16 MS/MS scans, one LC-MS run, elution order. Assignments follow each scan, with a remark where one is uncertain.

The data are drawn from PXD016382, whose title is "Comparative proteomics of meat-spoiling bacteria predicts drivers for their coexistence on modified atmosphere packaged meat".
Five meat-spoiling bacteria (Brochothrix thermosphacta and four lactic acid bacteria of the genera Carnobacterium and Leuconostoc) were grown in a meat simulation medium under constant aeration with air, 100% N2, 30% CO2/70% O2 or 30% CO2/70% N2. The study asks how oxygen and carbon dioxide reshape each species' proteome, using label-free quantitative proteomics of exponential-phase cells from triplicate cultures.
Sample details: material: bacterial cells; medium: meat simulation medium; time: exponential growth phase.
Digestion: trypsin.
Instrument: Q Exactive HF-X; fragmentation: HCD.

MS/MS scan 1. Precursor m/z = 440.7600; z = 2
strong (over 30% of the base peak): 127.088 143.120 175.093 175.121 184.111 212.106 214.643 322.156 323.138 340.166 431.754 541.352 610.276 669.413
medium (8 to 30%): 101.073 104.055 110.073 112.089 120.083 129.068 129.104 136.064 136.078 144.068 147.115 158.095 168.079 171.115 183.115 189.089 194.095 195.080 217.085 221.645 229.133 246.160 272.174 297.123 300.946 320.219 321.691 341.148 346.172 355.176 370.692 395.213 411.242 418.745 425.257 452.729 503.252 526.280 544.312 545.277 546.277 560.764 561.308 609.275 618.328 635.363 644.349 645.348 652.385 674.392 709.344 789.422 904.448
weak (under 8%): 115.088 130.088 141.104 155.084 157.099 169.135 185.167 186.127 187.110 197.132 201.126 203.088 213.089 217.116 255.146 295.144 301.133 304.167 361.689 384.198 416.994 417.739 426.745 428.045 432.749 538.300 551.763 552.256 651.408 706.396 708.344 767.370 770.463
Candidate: QT(-h2o)QVPVAR
Estimated confidence: 85%
Elemental formula: C38H65N13O11; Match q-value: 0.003; Order taken from the database: Q1-T2, P5-V6
Labelled peaks: {"175.121": "y1", "246.160": "y2", "221.645": "y4++", "541.352": "y5", "669.413": "y6", "212.106": "b2", "340.166": "b3", "635.363": "b6", "706.396": "b7", "158.095": "y1-NH3", "229.133": "y2-NH3", "425.257": "y4-NH3", "652.385": "y6-NH3", "194.095": "b2-H2O", "195.080": "b2-NH3", "322.156": "b3-H2O", "323.138": "b3-NH3", "618.328": "b6-NH3", "101.073": "a1", "184.111": "a2", "431.754": "p-H2O++", "143.120": "internal-VA-CO", "169.135": "internal-VP-CO", "171.115": "internal-VA", "197.132": "internal-VP", "112.089": "Imm-R-NH3"}

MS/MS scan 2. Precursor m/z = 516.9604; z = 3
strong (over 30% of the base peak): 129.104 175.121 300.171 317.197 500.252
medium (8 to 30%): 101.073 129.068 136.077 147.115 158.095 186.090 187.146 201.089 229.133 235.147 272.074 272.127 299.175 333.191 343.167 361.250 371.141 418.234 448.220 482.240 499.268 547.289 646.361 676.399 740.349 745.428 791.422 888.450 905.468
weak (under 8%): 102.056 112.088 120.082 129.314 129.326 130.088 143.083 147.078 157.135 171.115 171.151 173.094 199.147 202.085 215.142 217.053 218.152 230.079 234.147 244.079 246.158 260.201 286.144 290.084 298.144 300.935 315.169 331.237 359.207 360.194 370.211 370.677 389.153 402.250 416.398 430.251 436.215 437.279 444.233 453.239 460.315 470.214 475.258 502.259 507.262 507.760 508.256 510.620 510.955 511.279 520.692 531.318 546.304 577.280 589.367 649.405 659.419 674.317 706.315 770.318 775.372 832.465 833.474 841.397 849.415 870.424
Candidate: KGQTSGDTIKLPSSK isolated at M+2
Estimated confidence: 90%
Elemental formula: C65H115N19O24; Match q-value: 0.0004; Order taken from the database: K1-D7, P12-S13
Labelled peaks: {"147.115": "y1", "234.147": "y2", "418.234": "y4", "531.318": "y5", "659.419": "y6", "437.279": "y8++", "674.317": "b7", "775.372": "b8", "888.450": "b9", "129.104": "y1-H2O", "130.088": "y1-NH3", "436.215": "b9-NH3++", "510.620": "p-NH3+++", "101.073": "Imm-Q", "510.955": "p-NH3+++ M+1"}

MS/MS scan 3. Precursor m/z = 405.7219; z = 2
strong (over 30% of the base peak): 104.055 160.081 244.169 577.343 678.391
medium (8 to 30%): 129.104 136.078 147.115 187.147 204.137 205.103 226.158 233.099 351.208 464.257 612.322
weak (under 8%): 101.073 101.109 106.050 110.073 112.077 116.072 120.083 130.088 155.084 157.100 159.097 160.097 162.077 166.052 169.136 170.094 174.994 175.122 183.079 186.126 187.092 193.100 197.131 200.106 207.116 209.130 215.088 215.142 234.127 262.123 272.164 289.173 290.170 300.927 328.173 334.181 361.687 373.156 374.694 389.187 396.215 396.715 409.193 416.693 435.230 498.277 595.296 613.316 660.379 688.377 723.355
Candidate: MTIGYPK isolated at M+1
Estimated confidence: 98%
Elemental formula: C37H60N8O10S; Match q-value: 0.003; Order taken from the database: G4-Y5
Labelled peaks: {"147.115": "y1", "244.169": "y2", "464.257": "y4", "577.343": "y5", "289.173": "y5++", "678.391": "y6", "233.099": "b2", "129.104": "y1-H2O", "130.088": "y1-NH3", "226.158": "y2-H2O", "660.379": "y6-H2O", "215.088": "b2-H2O", "328.173": "b3-H2O", "205.103": "a2", "396.215": "p-H2O++", "187.147": "internal-TI-CO", "197.131": "internal-TI-H2O", "215.142": "internal-TI", "272.164": "internal-TIG", "334.181": "internal-IGY", "435.230": "internal-TIGY", "101.109": "Imm-K", "104.055": "Imm-M", "136.078": "Imm-Y", "396.715": "p-H2O++ M+1"}

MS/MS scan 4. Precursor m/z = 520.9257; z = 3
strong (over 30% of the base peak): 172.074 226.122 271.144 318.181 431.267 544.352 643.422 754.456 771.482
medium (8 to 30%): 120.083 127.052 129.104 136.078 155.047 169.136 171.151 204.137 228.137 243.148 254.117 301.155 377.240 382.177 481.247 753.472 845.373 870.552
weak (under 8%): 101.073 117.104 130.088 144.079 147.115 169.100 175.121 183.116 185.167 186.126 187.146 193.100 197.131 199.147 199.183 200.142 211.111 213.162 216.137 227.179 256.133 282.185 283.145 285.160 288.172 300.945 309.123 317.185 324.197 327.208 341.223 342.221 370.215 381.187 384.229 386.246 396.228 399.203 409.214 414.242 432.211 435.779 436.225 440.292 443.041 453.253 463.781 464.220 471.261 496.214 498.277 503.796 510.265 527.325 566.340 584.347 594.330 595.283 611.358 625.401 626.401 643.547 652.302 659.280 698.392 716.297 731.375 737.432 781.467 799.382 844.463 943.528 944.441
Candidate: SKSPALNFGYN(deam)SM(ox)K
Estimated confidence: 90%
Elemental formula: C68H105N17O23S; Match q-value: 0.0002; Order taken from the database: S1-K2, S3-A5, S12-M13
Labelled peaks: {"147.115": "y1", "381.187": "y3", "496.214": "y4", "659.280": "y5", "716.297": "y6", "216.137": "b2", "471.261": "b5", "584.347": "b6", "698.392": "b7", "129.104": "y1-H2O", "130.088": "y1-NH3", "317.185": "y3-CH4SO", "595.283": "y5-CH4SO", "652.302": "y6-CH4SO", "285.160": "b3-H2O", "453.253": "b5-H2O", "566.340": "b6-H2O", "120.083": "Imm-F", "136.078": "Imm-Y"}

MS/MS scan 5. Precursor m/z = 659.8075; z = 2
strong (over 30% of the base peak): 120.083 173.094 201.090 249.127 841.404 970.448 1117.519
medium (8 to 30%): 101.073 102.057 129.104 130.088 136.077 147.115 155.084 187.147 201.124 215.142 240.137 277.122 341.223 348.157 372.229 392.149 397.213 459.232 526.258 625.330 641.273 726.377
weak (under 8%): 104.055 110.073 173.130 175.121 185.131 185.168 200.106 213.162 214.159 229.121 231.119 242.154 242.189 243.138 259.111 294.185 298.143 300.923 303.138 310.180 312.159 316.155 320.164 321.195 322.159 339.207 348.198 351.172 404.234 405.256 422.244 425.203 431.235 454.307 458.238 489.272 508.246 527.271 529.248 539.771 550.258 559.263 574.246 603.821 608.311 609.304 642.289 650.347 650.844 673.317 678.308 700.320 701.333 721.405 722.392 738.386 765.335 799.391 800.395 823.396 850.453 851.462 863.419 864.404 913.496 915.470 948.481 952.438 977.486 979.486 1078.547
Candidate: AEFEDTVESYK isolated at M+1
Estimated confidence: 99%
Elemental formula: C58H84N12O23; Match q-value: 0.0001; Order taken from the database: A1-E2
Labelled peaks: {"147.115": "y1", "310.180": "y2", "397.213": "y3", "526.258": "y4", "625.330": "y5", "726.377": "y6", "841.404": "y7", "970.448": "y8", "1117.519": "y9", "559.263": "y9++", "201.090": "b2", "348.157": "b3", "129.104": "y1-H2O", "130.088": "y1-NH3", "508.246": "y4-H2O", "823.396": "y7-H2O", "952.438": "y8-H2O", "550.258": "y9-H2O++", "173.094": "a2", "320.164": "a3", "229.121": "internal-VE", "249.127": "internal-EF-CO", "259.111": "internal-EF-H2O", "277.122": "internal-EF", "298.143": "internal-DTV-H2O", "316.155": "internal-DTV", "392.149": "internal-FED", "102.057": "Imm-E", "120.083": "Imm-F", "136.077": "Imm-Y"}

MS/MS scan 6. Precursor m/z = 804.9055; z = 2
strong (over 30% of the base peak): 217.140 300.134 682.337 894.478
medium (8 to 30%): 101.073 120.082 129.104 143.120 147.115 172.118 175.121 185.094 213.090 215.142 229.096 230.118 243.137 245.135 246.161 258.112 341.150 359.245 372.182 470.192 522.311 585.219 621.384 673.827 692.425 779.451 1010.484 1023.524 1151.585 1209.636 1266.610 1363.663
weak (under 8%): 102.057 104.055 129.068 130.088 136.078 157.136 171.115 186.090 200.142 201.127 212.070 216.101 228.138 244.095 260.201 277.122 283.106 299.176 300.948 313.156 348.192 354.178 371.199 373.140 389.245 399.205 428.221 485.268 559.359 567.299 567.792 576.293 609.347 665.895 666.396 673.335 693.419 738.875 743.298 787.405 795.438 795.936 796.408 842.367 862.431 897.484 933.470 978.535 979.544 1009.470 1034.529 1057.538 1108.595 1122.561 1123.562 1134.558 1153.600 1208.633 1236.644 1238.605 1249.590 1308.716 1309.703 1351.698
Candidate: MLPDQEDSAVYIAR isolated at M+1
Estimated confidence: 99%
Elemental formula: C69H110N18O24S; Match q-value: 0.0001; Order taken from the database: none
Labelled peaks: {"175.121": "y1", "246.161": "y2", "359.245": "y3", "522.311": "y4", "621.384": "y5", "692.425": "y6", "779.451": "y7", "894.478": "y8", "1023.524": "y9", "1151.585": "y10", "576.293": "y10++", "1266.610": "y11", "1363.663": "y12", "682.337": "y12++", "738.875": "y13++", "245.135": "b2", "1134.558": "y10-NH3", "1249.590": "y11-NH3", "673.335": "y12-H2O++", "673.827": "y12-NH3++", "217.140": "a2", "143.120": "internal-AV-CO", "171.115": "internal-AV", "185.094": "internal-PD-CO", "213.090": "internal-PD", "216.101": "internal-DQ-CO", "230.118": "internal-QE-CO", "244.095": "internal-DQ", "258.112": "internal-QE", "341.150": "internal-PDQ", "373.140": "internal-DQE", "470.192": "internal-PDQE", "585.219": "internal-PDQED", "101.073": "Imm-Q", "102.057": "Imm-E", "104.055": "Imm-M", "136.078": "Imm-Y"}

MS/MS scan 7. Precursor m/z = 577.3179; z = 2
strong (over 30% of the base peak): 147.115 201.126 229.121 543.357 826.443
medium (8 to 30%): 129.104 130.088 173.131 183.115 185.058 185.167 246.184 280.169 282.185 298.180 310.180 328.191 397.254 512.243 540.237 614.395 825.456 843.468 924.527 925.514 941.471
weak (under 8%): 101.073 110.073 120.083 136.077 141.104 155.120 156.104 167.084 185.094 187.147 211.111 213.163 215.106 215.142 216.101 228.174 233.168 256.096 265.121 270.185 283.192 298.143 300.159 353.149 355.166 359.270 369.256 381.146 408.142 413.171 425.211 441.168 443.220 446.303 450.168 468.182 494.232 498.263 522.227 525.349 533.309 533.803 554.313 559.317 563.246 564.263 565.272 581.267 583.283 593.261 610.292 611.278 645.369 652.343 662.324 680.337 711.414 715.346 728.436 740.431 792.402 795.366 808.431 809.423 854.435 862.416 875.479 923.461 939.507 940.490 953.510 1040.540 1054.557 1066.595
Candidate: DLVDN(-nh3)APSIVK
Estimated confidence: 75%
Labelled peaks: {"147.115": "y1", "246.184": "y2", "359.270": "y3", "446.303": "y4", "543.357": "y5", "614.395": "y6", "711.414": "y7", "826.443": "y8", "925.514": "y9", "229.121": "b2", "328.191": "b3", "443.220": "b4", "540.237": "b5", "611.278": "b6", "795.366": "b8", "129.104": "y1-H2O", "130.088": "y1-NH3", "228.174": "y2-H2O", "525.349": "y5-H2O", "808.431": "y8-H2O", "211.111": "b2-H2O", "310.180": "b3-H2O", "425.211": "b4-H2O", "522.227": "b5-H2O", "593.261": "b6-H2O", "201.126": "a2", "512.243": "a5", "583.283": "a6", "167.084": "internal-PS-H2O", "185.094": "internal-PS", "185.167": "internal-LV-CO", "213.163": "internal-LV", "215.106": "internal-VD", "280.169": "internal-PSI-H2O", "298.180": "internal-PSI", "353.149": "internal-N(-nh3)APS", "381.146": "internal-DN(-nh3)AP"}

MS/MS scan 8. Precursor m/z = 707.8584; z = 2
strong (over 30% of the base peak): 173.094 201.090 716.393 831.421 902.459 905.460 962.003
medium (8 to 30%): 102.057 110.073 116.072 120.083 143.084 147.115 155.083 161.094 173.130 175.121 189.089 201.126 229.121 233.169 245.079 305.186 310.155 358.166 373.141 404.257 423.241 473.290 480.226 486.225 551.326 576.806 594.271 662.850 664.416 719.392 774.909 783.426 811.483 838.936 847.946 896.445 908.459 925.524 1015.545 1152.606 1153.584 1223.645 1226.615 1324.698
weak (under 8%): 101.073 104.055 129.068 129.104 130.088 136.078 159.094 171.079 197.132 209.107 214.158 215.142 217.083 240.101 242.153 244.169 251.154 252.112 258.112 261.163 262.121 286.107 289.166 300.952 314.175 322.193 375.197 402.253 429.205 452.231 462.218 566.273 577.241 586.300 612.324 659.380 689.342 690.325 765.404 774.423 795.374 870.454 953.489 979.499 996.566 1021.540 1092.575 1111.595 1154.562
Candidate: STDDANFLFVGTK
Estimated confidence: 90%
Elemental formula: C63H95N15O22; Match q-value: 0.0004; Order taken from the database: S1-T2, G11-T12
Labelled peaks: {"147.115": "y1", "305.186": "y3", "404.257": "y4", "551.326": "y5", "664.416": "y6", "811.483": "y7", "925.524": "y8", "996.566": "y9", "1111.595": "y10", "1226.615": "y11", "189.089": "b2", "129.104": "y1-H2O", "130.088": "y1-NH3", "171.079": "b2-H2O", "286.107": "b3-H2O", "161.094": "a2", "120.083": "Imm-F"}

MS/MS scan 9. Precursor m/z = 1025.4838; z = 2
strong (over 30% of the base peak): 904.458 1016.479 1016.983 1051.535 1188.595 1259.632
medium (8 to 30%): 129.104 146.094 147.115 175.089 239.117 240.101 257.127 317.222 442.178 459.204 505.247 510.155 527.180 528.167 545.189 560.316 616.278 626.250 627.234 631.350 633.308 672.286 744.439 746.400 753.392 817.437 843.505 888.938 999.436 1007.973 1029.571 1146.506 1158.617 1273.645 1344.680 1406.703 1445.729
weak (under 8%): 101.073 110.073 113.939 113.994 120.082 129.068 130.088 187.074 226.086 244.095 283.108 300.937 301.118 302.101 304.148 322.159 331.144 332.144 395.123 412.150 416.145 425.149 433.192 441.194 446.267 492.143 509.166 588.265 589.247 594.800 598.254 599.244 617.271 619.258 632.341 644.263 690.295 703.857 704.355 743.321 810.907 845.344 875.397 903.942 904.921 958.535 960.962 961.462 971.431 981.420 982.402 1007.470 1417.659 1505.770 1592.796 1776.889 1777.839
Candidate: ENGEDVFAHFSAIQGD(-h2o)GFK
Estimated confidence: 85%
Elemental formula: C92H128N24O30; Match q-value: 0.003; Order taken from the database: G15-F18
Labelled peaks: {"147.115": "y1", "505.247": "y5", "633.308": "y6", "746.400": "y7", "817.437": "y8", "904.458": "y9", "1051.535": "y10", "1188.595": "y11", "594.800": "y11++", "1259.632": "y12", "1406.703": "y13", "703.857": "y13++", "1505.770": "y14", "753.392": "y14++", "810.907": "y15++", "903.942": "y17++", "960.962": "y18++", "244.095": "b2", "301.118": "b3", "545.189": "b5", "644.263": "b6", "999.436": "b9", "1146.506": "b10", "617.271": "b11++", "1417.659": "b13", "129.104": "y1-H2O", "130.088": "y1-NH3", "616.278": "y6-NH3", "226.086": "b2-H2O", "283.108": "b3-H2O", "412.150": "b4-H2O", "527.180": "b5-H2O", "528.167": "b5-NH3", "626.250": "b6-H2O", "627.234": "b6-NH3", "845.344": "b8-NH3", "981.420": "b9-H2O", "982.402": "b9-NH3", "971.431": "a9", "1016.479": "p-H2O++", "187.074": "internal-GE", "302.101": "internal-GED", "416.145": "internal-NGED", "101.073": "Imm-Q", "110.073": "Imm-H", "120.082": "Imm-F", "704.355": "y13++ M+1", "961.462": "y18++ M+1", "1016.983": "p-H2O++ M+1"}

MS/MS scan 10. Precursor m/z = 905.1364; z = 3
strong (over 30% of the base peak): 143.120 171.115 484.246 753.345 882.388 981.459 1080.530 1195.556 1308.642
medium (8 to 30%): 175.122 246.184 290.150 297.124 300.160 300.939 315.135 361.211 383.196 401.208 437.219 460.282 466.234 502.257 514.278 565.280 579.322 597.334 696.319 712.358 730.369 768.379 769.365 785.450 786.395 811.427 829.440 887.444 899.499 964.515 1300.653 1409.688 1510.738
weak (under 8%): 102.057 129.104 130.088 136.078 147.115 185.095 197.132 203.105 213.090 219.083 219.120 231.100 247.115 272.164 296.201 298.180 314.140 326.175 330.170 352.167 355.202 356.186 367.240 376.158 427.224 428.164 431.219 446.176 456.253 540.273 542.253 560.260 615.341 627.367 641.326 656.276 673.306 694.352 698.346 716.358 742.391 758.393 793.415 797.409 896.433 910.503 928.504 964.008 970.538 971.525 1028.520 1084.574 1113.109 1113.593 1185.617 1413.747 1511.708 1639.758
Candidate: EANMLNIPVVAM(ox)IDTNANPEVVDVK isolated at M+1
Estimated confidence: 99%
Elemental formula: C116H194N30O40S2; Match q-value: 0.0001; Order taken from the database: E1-N3, L5-N6, P8-M12, P19-V21
Labelled peaks: {"147.115": "y1", "246.184": "y2", "361.211": "y3", "460.282": "y4", "785.450": "y7", "899.499": "y8", "970.538": "y9", "1084.574": "y10", "1185.617": "y11", "1300.653": "y12", "1413.747": "y13", "964.008": "y18++", "315.135": "b3", "446.176": "b4", "673.306": "b6", "786.395": "b7", "129.104": "y1-H2O", "130.088": "y1-NH3", "297.124": "b3-H2O", "428.164": "b4-H2O", "656.276": "b6-NH3", "768.379": "b7-H2O", "769.365": "b7-NH3", "964.515": "b9-H2O", "1510.738": "b14-NH3", "102.057": "a1", "758.393": "a7"}

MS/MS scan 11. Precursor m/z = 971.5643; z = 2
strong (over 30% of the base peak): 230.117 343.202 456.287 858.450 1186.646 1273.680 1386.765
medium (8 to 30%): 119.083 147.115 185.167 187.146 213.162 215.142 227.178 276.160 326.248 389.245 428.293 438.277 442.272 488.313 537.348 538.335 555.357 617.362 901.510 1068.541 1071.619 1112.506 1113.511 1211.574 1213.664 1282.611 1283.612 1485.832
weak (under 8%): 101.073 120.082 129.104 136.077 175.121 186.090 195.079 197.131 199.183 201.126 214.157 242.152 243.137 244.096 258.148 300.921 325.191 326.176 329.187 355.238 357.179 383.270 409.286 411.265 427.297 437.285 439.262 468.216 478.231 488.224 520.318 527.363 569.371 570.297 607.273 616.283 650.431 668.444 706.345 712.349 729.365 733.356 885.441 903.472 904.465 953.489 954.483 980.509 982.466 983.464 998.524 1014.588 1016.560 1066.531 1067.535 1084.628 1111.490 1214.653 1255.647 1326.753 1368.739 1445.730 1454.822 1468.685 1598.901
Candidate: TQLLVLSN(deam)GLGNIEVIEK isolated at M+1
Estimated confidence: 90%
Elemental formula: C86H149N21O29; Order taken from the database: T1-Q2, G11-I13
Labelled peaks: {"147.115": "y1", "276.160": "y2", "389.245": "y3", "488.313": "y4", "617.362": "y5", "901.510": "y8", "1014.588": "y9", "1071.619": "y10", "1186.646": "y11", "1273.680": "y12", "1386.765": "y13", "1485.832": "y14", "230.117": "b2", "343.202": "b3", "456.287": "b4", "555.357": "b5", "668.444": "b6", "129.104": "y1-H2O", "258.148": "y2-H2O", "325.191": "b3-H2O", "326.176": "b3-NH3", "438.277": "b4-H2O", "439.262": "b4-NH3", "537.348": "b5-H2O", "538.335": "b5-NH3", "650.431": "b6-H2O", "428.293": "a4", "527.363": "a5", "185.167": "internal-LV-CO", "199.183": "internal-LL-CO", "201.126": "internal-LS", "213.162": "internal-LV", "214.157": "internal-QL-CO", "215.142": "internal-IE-CO", "227.178": "internal-LL", "242.152": "internal-QL", "243.137": "internal-IE", "326.248": "internal-LLV", "355.238": "internal-QLL", "357.179": "internal-NIE", "101.073": "Imm-Q"}

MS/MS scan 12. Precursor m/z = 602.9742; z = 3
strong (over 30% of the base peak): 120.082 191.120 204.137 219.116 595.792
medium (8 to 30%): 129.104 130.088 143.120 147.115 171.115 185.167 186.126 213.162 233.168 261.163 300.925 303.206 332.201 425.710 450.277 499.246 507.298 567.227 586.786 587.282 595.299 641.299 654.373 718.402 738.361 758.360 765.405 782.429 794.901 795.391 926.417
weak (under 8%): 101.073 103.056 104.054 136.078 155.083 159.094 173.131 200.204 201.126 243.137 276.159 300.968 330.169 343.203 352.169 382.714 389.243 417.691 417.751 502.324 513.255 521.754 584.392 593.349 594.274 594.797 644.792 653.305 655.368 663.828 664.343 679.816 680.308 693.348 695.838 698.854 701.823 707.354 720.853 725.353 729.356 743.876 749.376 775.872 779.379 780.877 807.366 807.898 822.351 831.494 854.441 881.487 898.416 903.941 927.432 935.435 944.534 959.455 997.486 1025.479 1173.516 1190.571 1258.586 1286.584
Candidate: AFIVADPGMVQFGFVGK plus an aluminium ion in place of three protons (+23.958 Da), site not determined
Estimated confidence: 90%
Labelled peaks: {"147.115": "y1", "204.137": "y2", "303.206": "y3", "450.277": "y4", "507.298": "y5", "654.373": "y6", "782.429": "y7", "653.305": "y12++", "738.361": "y14++", "794.901": "y15++", "219.116": "b2", "332.201": "b3", "641.299": "b6", "926.417": "b9", "1025.479": "b10", "129.104": "y1-H2O", "130.088": "y1-NH3", "186.126": "y2-H2O", "765.405": "y7-NH3", "644.792": "y12-NH3++", "679.816": "y13-H2O++", "680.308": "y13-NH3++", "729.356": "y14-H2O++", "191.120": "a2", "898.416": "a9", "997.486": "a10", "143.120": "internal-VA-CO", "155.083": "internal-PG", "171.115": "internal-VA", "185.167": "internal-IV-CO", "213.162": "internal-IV", "233.168": "internal-FI-CO", "261.163": "internal-FI", "352.169": "internal-FGF", "513.255": "internal-PGMVQ", "101.073": "Imm-Q", "104.054": "Imm-M", "120.082": "Imm-F"}

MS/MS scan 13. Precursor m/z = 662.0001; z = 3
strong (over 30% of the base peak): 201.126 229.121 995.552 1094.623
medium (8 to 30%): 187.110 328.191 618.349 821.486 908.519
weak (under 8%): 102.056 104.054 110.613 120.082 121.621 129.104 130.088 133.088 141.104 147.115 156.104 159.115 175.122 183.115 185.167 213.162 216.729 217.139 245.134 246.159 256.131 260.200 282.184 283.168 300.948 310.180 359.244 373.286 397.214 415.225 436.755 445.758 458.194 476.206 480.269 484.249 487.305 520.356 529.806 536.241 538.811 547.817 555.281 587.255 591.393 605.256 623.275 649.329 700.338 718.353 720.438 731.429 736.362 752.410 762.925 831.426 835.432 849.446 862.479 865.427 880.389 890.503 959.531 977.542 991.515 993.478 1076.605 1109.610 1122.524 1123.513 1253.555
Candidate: LDHLNDN(deam)GLEMLMQIAR
Estimated confidence: 80%
Next best: LDHLN(deam)DNGLEMLMQIAR - 15%
Localization is not certain.
Labelled peaks for the first candidate: {"175.122": "y1", "246.159": "y2", "359.244": "y3", "487.305": "y4", "618.349": "y5", "731.429": "y6", "862.479": "y7", "991.515": "y8", "229.121": "b2", "880.389": "b8", "993.478": "b9", "1122.524": "b10", "1253.555": "b11", "201.126": "a2", "217.139": "internal-ML-CO", "245.134": "internal-ML", "458.194": "internal-LNDN(deam)", "102.056": "Imm-E", "104.054": "Imm-M"}

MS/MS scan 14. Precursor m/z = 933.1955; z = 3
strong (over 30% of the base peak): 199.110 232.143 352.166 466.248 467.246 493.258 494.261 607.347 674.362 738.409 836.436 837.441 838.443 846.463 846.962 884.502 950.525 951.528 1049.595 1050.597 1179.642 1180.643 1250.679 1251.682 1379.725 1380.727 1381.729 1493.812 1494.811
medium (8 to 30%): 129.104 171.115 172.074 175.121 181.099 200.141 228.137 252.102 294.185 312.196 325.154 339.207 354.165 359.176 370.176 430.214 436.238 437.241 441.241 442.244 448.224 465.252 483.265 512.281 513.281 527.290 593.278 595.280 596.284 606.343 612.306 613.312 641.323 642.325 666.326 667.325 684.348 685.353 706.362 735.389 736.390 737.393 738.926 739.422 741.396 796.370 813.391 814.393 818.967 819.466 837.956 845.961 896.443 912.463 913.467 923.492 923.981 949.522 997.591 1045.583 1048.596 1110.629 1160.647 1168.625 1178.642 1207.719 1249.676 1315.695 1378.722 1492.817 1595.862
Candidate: IGQEVGKPVVSIPFNAYIPIPMGIEK isolated at M+1
Estimated confidence: 90%
Elemental formula: C131H210N30O35S; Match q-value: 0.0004; Order taken from the database: I1-G2, Q3-V5, G6-I12, F14-A16, P19-I20, M22-K26
Labelled peaks: {"674.362": "y6", "884.502": "y8", "997.591": "y9", "1160.647": "y10", "1492.817": "y13", "171.115": "b2", "527.290": "b5", "1207.719": "b12", "818.967": "b16++", "1110.629": "b21++", "129.104": "y1-H2O", "607.347": "y11-H2O++", "819.466": "b16++ M+1", "1493.812": "y13 M+1", "1494.811": "y13 M+2"}

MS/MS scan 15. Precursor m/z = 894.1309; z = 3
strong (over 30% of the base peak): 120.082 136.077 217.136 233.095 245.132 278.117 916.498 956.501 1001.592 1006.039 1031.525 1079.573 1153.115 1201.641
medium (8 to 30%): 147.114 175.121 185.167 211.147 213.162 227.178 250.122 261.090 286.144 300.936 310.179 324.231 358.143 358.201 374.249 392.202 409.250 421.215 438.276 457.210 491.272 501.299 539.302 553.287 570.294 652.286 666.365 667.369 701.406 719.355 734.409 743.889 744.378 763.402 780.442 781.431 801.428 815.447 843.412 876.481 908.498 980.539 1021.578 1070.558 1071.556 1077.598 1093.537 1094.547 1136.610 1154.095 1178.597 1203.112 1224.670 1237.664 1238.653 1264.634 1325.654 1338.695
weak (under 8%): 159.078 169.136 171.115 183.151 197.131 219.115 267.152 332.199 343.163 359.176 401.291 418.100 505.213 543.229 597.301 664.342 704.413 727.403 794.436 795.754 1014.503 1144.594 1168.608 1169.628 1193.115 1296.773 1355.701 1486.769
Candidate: YNPFFVSRPFVFFDTNGNEIIR isolated at M+1
Estimated confidence: 99%
Elemental formula: C128H179N31O33; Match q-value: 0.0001; Order taken from the database: Y1-N2, S7-V11, G17-E19
Labelled peaks: {"175.121": "y1", "401.291": "y3", "701.406": "y6", "815.447": "y7", "916.498": "y8", "1031.525": "y9", "1178.597": "y10", "1325.654": "y11", "956.501": "y16++", "1006.039": "y17++", "1079.573": "y18++", "1153.115": "y19++", "1201.641": "y20++", "801.428": "y20+++", "278.117": "b2", "1014.503": "y9-NH3", "1070.558": "y18-H2O++", "1144.594": "y19-NH3++", "1193.115": "y20-NH3++", "261.090": "b2-NH3", "358.143": "b3-NH3", "505.213": "b4-NH3", "652.286": "b5-NH3", "250.122": "a2", "217.136": "internal-PF-CO", "227.178": "internal-II", "245.132": "internal-PF", "359.176": "internal-NPF", "392.202": "internal-PFF", "491.272": "internal-PFFV", "734.409": "internal-PFFVSR", "120.082": "Imm-F", "136.077": "Imm-Y"}

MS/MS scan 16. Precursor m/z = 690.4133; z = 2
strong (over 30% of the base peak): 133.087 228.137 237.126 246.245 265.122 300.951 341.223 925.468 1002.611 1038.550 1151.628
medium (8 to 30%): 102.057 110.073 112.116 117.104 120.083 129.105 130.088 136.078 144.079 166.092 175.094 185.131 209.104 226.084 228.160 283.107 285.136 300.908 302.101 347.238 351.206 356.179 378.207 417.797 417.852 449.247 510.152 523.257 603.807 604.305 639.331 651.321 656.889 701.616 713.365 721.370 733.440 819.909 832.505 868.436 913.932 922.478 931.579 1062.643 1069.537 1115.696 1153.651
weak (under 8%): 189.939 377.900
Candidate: TYLAVVMAISALK
Estimated confidence: 45%
Next best: TYLAVVMAIASLK - 40%
The fragments do not clearly separate these candidates.
Labelled peaks for the first candidate: {"733.440": "y7", "832.505": "y8", "931.579": "y9", "1002.611": "y10", "1115.696": "y11", "265.122": "b2", "378.207": "b3", "449.247": "b4", "129.105": "y1-H2O", "130.088": "y1-NH3", "237.126": "a2", "136.078": "Imm-Y"}